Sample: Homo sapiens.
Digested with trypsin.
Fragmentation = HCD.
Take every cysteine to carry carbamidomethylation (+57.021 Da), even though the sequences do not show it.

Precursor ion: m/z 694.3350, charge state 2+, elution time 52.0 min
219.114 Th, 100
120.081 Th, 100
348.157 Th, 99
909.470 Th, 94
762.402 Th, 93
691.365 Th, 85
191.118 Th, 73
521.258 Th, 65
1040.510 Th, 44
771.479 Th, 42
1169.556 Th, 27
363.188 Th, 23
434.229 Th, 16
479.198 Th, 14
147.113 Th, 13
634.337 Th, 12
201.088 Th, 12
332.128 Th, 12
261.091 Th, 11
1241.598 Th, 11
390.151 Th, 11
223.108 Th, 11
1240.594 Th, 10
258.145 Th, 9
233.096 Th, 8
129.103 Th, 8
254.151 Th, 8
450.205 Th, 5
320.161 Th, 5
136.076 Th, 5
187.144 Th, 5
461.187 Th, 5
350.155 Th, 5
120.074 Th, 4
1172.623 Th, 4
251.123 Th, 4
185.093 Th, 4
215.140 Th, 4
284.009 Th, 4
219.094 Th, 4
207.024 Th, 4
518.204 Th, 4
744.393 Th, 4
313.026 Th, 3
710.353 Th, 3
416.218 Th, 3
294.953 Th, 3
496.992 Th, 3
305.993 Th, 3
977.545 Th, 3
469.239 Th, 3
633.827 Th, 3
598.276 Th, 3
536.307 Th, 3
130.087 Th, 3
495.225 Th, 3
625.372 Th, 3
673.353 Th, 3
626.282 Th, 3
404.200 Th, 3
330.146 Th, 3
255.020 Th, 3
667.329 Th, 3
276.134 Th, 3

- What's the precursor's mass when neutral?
  1386.655 Da, obtained as 2 × (m/z − 1.00728).

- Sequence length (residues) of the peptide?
  Residues: 13.

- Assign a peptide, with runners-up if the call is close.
  FAEMFAGISASEK
Assignment confidence: 99%
Other possibilities: -

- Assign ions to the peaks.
  147.113: y1; 363.188: y3; 434.229: y4; 521.258: y5; 634.337: y6; 691.365: y7; 762.402: y8; 909.470: y9; 1040.510: y10; 1169.556: y11; 1240.594: y12; 219.114: b2; 348.157: b3; 479.198: b4; 129.103: y1-H2O; 130.087: y1-NH3; 258.145: y2-H2O; 416.218: y4-H2O; 673.353: y7-H2O; 744.393: y8-H2O; 330.146: b3-H2O; 461.187: b4-H2O; 191.118: a2; 320.161: a3; 201.088: int. AE; 233.096: int. EM-CO; 261.091: int. EM; 276.134: int. FAG; 332.128: int. AEM; 350.155: int. MFA; 120.081: imm. F; 1241.598: y12 13C